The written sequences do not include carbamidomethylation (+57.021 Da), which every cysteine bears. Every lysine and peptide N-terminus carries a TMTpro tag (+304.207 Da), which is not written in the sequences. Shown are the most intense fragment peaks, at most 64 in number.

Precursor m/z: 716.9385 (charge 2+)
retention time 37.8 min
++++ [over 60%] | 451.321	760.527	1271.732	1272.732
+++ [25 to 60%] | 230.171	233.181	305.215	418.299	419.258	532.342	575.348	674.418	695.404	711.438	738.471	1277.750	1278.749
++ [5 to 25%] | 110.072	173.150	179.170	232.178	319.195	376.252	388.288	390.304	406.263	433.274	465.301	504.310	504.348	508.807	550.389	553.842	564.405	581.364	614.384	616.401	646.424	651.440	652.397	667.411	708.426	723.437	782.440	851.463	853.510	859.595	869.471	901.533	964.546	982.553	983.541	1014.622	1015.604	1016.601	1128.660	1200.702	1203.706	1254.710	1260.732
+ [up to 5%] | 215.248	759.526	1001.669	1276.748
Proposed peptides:
1) NLYSSLK (99%)
Molecular formula: C53[13C]14H111N11[15N]4O18
Calculated mass: 1431.8583 Da
Explained intensity: 30%
Bond coverage: 6 of 6
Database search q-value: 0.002
Precursor neutral mass: 1431.862 Da
Peptide ends: one end was not made by the enzyme
Residues whose order the peaks leave open: none
Peak annotations: {"305.215": "cleaved tag", "419.258": "b1+", "451.321": "y1+", "504.348": "a2+", "532.342": "b2+", "564.405": "y2+", "651.440": "y3+", "667.411": "a3+", "695.404": "b3+", "708.426": "precursor-NH3++", "738.471": "y4+", "782.440": "b4+", "851.463": "b5-H2O+", "869.471": "b5+", "901.533": "y5+", "964.546": "b6-H2O+", "982.553": "b6+", "1014.622": "y6+"}

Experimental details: Source species: Homo sapiens. Experimental condition: material: cells; health: childhood B cell precursor acute lymphoblastic leukemia; extract: soluble protein after heat treatment; fraction: 57. Protease for the digest: trypsin. Measured on Q Exactive HF (HCD).